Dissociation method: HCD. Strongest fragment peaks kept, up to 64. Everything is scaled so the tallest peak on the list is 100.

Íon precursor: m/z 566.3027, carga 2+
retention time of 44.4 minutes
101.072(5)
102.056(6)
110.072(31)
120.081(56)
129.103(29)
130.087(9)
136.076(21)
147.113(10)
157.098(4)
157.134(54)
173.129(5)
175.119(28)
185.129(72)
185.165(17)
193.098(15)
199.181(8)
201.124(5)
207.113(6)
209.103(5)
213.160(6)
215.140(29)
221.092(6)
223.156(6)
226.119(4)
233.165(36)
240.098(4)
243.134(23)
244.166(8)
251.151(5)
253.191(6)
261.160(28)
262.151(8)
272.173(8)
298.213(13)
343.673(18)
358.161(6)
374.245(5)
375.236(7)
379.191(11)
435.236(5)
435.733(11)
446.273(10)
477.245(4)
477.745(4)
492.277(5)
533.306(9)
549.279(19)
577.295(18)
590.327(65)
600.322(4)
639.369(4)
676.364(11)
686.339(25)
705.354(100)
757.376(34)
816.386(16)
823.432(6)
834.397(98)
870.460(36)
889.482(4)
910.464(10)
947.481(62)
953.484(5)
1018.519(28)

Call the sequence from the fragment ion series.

The precursor m/z of 566.3027 at charge 2+ translates to a neutral mass of 1130.591 Da.

y series from the C-terminal end, starting value H2O + H+ (19.018):
y1 175.119: +156.101 = R
y2 262.151: +87.032 = S
y3 375.236: +113.085 = L/I
y4 446.273: +71.037 = A
y5 533.306: +87.033 = S
y6 590.327: +57.021 = G
y7 705.354: +115.027 = D
y8 834.397: +129.043 = E
y9 947.481: +113.084 = L/I
y10 1018.519: +71.038 = A
From the end of the y ladder to the whole peptide (MH+): 113.08 = L/I

b series | from N-terminus | start H+ (1.007):
b2 185.129: +184.122 = tentatively A + L/I, order unknown
b3 298.213: +113.084 = L/I
b 686.339: +388.126 = a stretch that the mass alone does not identify
b 757.376: +71.037 = A
b 870.460: +113.084 = L/I
From: last b ion; to: whole peptide (MH+ - H2O); difference: 243.13 = tentatively D + K, or R + S, order unknown

The spectrum is assigned to LALEDGSALSR, calculated mass 1130.593 Da. Note that the steps do not separate L from I.

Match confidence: 99%
Assignments:
| m/z | ion |
|---|---|
| 175.119 | y1 |
| 262.151 | y2 |
| 375.236 | y3 |
| 446.273 | y4 |
| 533.306 | y5 |
| 590.327 | y6 |
| 705.354 | y7 |
| 834.397 | y8 |
| 947.481 | y9 |
| 1018.519 | y10 |
| 185.129 | b2 |
| 298.213 | b3 |
| 686.339 | b7 |
| 757.376 | b8 |
| 870.460 | b9 |
| 816.386 | y8-H2O |
| 157.134 | a2 |
| 173.129 | internal LS-CO |
| 201.124 | internal LS |
| 215.140 | internal LE-CO |
| 243.134 | internal LE |
| 358.161 | internal LED |
| 102.056 | imm E |